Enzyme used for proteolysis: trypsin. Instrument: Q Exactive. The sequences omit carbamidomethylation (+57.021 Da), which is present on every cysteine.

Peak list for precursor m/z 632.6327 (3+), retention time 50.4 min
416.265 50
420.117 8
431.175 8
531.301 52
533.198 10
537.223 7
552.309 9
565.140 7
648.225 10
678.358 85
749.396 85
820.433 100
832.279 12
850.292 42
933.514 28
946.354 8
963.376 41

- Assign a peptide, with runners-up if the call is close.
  {"DSGCLDSDILAAFDAAVR": "99%"}

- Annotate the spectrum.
    416.27 y4
  420.12 b4
  431.18 int LDSD
  533.20 b5
  648.23 b6
  678.36 y6
  749.40 y7
  820.43 y8
  832.28 b8-H2O
  850.29 b8
  933.51 y9
  963.38 b9

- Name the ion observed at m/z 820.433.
  m/z 820.433 is assigned as y8, that is, the last 8 residues (AAFDAAVR), charge 1+.

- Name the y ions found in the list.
  y4, y6, y7, y8 and y9.

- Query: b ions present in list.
  b4, b5, b6, b8 and b9.